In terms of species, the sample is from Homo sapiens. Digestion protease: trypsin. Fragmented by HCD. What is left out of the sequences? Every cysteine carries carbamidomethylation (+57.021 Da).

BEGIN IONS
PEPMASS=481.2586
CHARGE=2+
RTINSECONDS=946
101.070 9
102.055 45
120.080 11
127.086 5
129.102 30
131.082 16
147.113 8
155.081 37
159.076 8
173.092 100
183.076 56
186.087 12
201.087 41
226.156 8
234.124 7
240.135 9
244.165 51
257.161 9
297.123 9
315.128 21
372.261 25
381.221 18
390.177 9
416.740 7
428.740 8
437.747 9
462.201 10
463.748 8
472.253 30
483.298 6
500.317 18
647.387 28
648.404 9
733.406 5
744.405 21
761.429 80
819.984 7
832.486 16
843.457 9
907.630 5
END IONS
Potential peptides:
1) [+42.0106]-SANFQKPK | 0.99
Modified residues: acetylation on the N-terminus; Matched intensity: 81%; Stretches of unproven order: none
Matched peaks:
* 147.113 = y1
* 244.165 = y2
* 372.261 = y3
* 500.317 = y4
* 647.387 = y5
* 761.429 = y6
* 381.221 = y6++
* 416.740 = y7++
* 201.087 = b2
* 315.128 = b3
* 462.201 = b4
* 129.102 = y1-H2O
* 226.156 = y2-H2O
* 483.298 = y4-NH3
* 744.405 = y6-NH3
* 183.076 = b2-H2O
* 297.123 = b3-H2O
* 102.055 = a1
* 173.092 = a2
* 472.253 = prec-H2O++
* 186.087 = internal-AN
* 257.161 = internal-QK
* 390.177 = internal-NFQ
* 101.070 = Q immonium
* 120.080 = F immonium